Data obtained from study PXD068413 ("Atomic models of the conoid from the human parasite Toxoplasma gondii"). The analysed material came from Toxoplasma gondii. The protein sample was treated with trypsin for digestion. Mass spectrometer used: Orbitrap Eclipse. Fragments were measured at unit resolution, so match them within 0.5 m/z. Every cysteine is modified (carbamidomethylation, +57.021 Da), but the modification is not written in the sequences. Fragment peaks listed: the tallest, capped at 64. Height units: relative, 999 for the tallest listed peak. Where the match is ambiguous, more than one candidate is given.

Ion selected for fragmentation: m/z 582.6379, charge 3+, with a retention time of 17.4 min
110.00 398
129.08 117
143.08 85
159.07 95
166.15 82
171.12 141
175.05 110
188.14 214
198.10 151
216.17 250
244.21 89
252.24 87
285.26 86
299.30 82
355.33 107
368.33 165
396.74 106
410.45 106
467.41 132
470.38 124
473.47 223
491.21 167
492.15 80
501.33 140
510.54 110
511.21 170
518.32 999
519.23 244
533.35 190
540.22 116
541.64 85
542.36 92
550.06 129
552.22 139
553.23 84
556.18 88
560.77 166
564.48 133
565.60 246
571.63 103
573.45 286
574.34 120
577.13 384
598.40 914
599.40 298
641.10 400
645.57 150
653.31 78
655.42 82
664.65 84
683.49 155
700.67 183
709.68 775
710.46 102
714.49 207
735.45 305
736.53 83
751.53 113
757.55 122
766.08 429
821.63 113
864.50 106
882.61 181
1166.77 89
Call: NTIHNFHFHPTRPK
How sure: 0.99
Also possible: none close
Mods: none
Calculated mass: 1744.8910 Da
Precursor mass error: +0.5 ppm
Matched intensity: 46%
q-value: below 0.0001
Organism: Toxoplasma gondii
Measured neutral mass: 1744.892 Da
Stretches of unproven order: N1-T2, T11-R12, P13-K14
Fragment ions:
* 110.00 = imm. H
* 129.08 = y1-H2O+
* 188.14 = a2+
* 198.10 = b2-H2O+
* 216.17 = b2+
* 244.21 = y2+
* 368.33 = y6++
* 473.47 = y11+++
* 501.33 = y4+
* 510.54 = y8++
* 511.21 = y12+++
* 598.40 = y5+
* 599.40 = y5+ isotope
* 641.10 = y10++
* 709.68 = y11++
* 735.45 = y6+
* 736.53 = y6+ isotope
* 766.08 = y12++
* 864.50 = b7+
* 882.61 = y7+
* 1166.77 = y9+